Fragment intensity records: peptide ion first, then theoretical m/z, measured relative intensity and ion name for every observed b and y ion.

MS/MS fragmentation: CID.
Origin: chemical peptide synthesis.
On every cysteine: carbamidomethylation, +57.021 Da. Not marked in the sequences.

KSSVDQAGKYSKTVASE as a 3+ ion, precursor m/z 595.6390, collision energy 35
216.134 <8> b2 | 235.092 <50> y2 | 259.134 <1> b5²⁺ | 303.166 <1> b3 | 306.130 <20> y3 |
323.164 <2> b6²⁺ | 358.682 <3> b7²⁺ | 361.190 <1> y7²⁺ | 387.193 <7> b8²⁺ | 402.235 <12> b4 |
405.198 <11> y4 | 442.722 <19> y8²⁺ | 451.241 <11> b9²⁺ | 506.246 <14> y5 | 506.769 <29> y9²⁺ |
517.262 <99> b5 | 532.772 <55> b10²⁺ | 535.280 <75> y10²⁺ | 570.798 <18> y11²⁺ | 576.288 <14> b11²⁺ |
634.828 <118> y12²⁺ | 640.336 <34> b12²⁺ | 645.320 <21> b6 | 690.859 <12> b13²⁺ | 692.341 <40> y13²⁺ |
716.357 <33> b7 | 721.373 <79> y7 | 740.394 <79> b14²⁺ | 741.875 <27> y14²⁺ | 773.379 <49> b8 |
775.912 <116> b15²⁺ | 785.391 <233> y15²⁺ | 819.428 <188> b16²⁺ | 828.907 <1000> y16²⁺ | 884.436 <123> y8 |
901.474 <34> b9 | 1012.531 <6> y9 | 1064.537 <4> b10 | 1069.552 <15> y10 | 1140.589 <7> y11 |
1151.569 <9> b11 | 1268.648 <1> y12 | 1279.664 <1> b12

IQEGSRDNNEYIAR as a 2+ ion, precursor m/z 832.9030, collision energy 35
242.150 <28> b2 | 246.156 <32> y2 | 359.240 <48> y3 | 371.193 <26> b3 | 428.214 <18> b4 |
440.220 <6> y7²⁺ | 450.712 <2> b8²⁺ | 507.734 <16> b9²⁺ | 515.246 <7> b5 | 522.303 <573> y4 |
572.255 <52> b10²⁺ | 575.784 <46> y9²⁺ | 619.300 <9> y10²⁺ | 647.810 <1000> y11²⁺ | 651.346 <98> y5 |
653.787 <33> b11²⁺ | 671.347 <130> b6 | 710.329 <22> b12²⁺ | 712.332 <127> y12²⁺ | 765.389 <113> y6 |
776.361 <59> y13²⁺ | 786.374 <771> b7 | 879.432 <854> y7 | 900.417 <68> b8 | 994.459 <323> y8 |
1014.460 <70> b9 | 1143.503 <531> b10 | 1150.560 <5> y9 | 1294.613 <15> y11 | 1306.566 <165> b11 |
1419.650 <119> b12 | 1423.656 <4> y12 | 1490.687 <273> b13

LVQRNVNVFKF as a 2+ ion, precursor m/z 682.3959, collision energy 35
213.160 <20> b2 | 294.181 <150> y2 | 341.218 <15> b3 | 355.719 <1> b6²⁺ | 377.218 <9> y6²⁺ |
412.741 <48> b7²⁺ | 434.240 <5> y7²⁺ | 441.250 <135> y3 | 462.275 <77> b8²⁺ | 497.319 <44> b4 |
512.290 <19> y8²⁺ | 535.809 <72> b9²⁺ | 540.318 <44> y4 | 576.320 <71> y9²⁺ | 599.856 <574> b10²⁺ |
611.362 <49> b5 | 625.854 <56> y10²⁺ | 654.361 <151> y5 | 710.431 <117> b6 | 753.429 <13> y6 |
824.474 <199> b7 | 867.472 <23> y7 | 923.542 <746> b8 | 1023.573 <10> y8 | 1070.611 <1000> b9 |
1151.632 <21> y9 | 1198.705 <24> b10

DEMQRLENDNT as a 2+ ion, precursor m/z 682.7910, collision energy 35
234.108 <41> y2 | 245.077 <57> b2 | 349.135 <45> y3 | 376.117 <59> b3 | 387.184 <4> b6²⁺ |
431.207 <2> y7²⁺ | 463.178 <227> y4 | 495.236 <13> y8²⁺ | 504.176 <57> b4 | 508.727 <27> b8²⁺ |
560.756 <229> y9²⁺ | 566.240 <122> b9²⁺ | 592.221 <182> y5 | 623.262 <701> b10²⁺ | 625.278 <144> y10²⁺ |
660.277 <405> b5 | 705.305 <175> y6 | 773.361 <453> b6 | 861.406 <172> y7 | 902.404 <1000> b7 |
989.465 <87> y8 | 1016.447 <352> b8 | 1120.505 <47> y9 | 1131.474 <269> b9 | 1245.516 <22> b10

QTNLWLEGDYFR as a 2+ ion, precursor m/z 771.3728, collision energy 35
230.114 <20> b2 | 322.187 <54> y2 | 344.156 <28> b3 | 393.674 <1> y6²⁺ | 450.217 <2> y7²⁺ |
457.241 <106> b4 | 485.251 <169> y3 | 543.256 <16> y8²⁺ | 600.278 <85> y4 | 643.320 <122> b5 |
656.820 <23> y10²⁺ | 657.299 <617> y5 | 707.344 <38> y11²⁺ | 756.404 <93> b6 | 786.342 <649> y6 |
885.446 <101> b7 | 899.426 <1000> y7 | 942.468 <19> b8 | 1057.495 <52> b9 | 1085.505 <824> y8 |
1198.589 <95> y9 | 1220.558 <19> b10 | 1312.632 <137> y10 | 1367.627 <25> b11 | 1413.680 <11> y11

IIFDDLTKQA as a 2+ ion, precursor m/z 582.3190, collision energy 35
218.114 <62> y2 | 227.175 <228> b2 | 338.187 <5> y6²⁺ | 346.208 <58> y3 | 374.244 <58> b3 |
395.701 <98> y7²⁺ | 447.256 <73> y4 | 469.235 <556> y8²⁺ | 473.766 <29> b8²⁺ | 489.271 <59> b4 |
525.777 <63> y9²⁺ | 537.795 <615> b9²⁺ | 560.340 <234> y5 | 604.298 <42> b5 | 675.367 <62> y6 |
717.382 <54> b6 | 790.394 <233> y7 | 818.429 <89> b7 | 937.463 <1000> y8 | 946.524 <310> b8 |
1050.547 <14> y9 | 1074.583 <7> b9

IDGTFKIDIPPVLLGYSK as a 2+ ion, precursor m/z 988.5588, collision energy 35
286.140 <2> b3 | 387.187 <6> b4 | 397.208 <15> y3 | 454.230 <73> y4 | 487.289 <6> y9²⁺ |
502.277 <6> b9²⁺ | 534.256 <41> b5 | 543.832 <4> y10²⁺ | 567.314 <56> y5 | 599.329 <19> b11²⁺ |
601.345 <9> y11²⁺ | 657.887 <10> y12²⁺ | 662.351 <122> b6 | 680.398 <94> y6 | 705.406 <23> b13²⁺ |
721.935 <50> y13²⁺ | 761.948 <14> b14²⁺ | 775.435 <279> b7 | 779.466 <22> y7 | 790.458 <26> b15²⁺ |
795.469 <51> y14²⁺ | 845.993 <50> y15²⁺ | 871.990 <23> b16²⁺ | 874.503 <454> y16²⁺ | 876.519 <60> y8 |
890.462 <263> b8 | 915.506 <33> b17²⁺ | 932.017 <31> y17²⁺ | 973.572 <1000> y9 | 1003.546 <316> b9 |
1086.656 <278> y10 | 1100.599 <29> b10 | 1197.651 <8> b11 | 1201.683 <445> y11 | 1296.720 <60> b12 |
1314.767 <346> y12 | 1409.804 <39> b13 | 1442.862 <73> y13 | 1522.888 <52> b14 | 1579.909 <24> b15 |
1589.930 <6> y14 | 1690.978 <1> y15 | 1742.973 <23> b16 | 1830.005 <11> b17

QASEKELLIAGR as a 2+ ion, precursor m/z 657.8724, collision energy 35
200.103 <48> b2 | 232.140 <165> y2 | 287.135 <62> b3 | 303.178 <506> y3 | 337.161 <25> b6²⁺ |
386.240 <14> y7²⁺ | 416.178 <772> b4 | 416.262 <772> y4 | 450.245 <220> b8²⁺ | 450.287 <220> y8²⁺ |
506.787 <31> b9²⁺ | 514.809 <67> y9²⁺ | 529.346 <597> y5 | 542.306 <60> b10²⁺ | 544.273 <205> b5 |
558.325 <566> y10²⁺ | 570.817 <171> b11²⁺ | 642.430 <785> y6 | 673.315 <74> b6 | 771.472 <1000> y7 |
786.399 <125> b7 | 899.483 <556> b8 | 899.567 <556> y8 | 1012.567 <177> b9 | 1028.610 <170> y9 |
1083.604 <145> b10 | 1115.642 <366> y10 | 1140.626 <85> b11 | 1186.679 <40> y11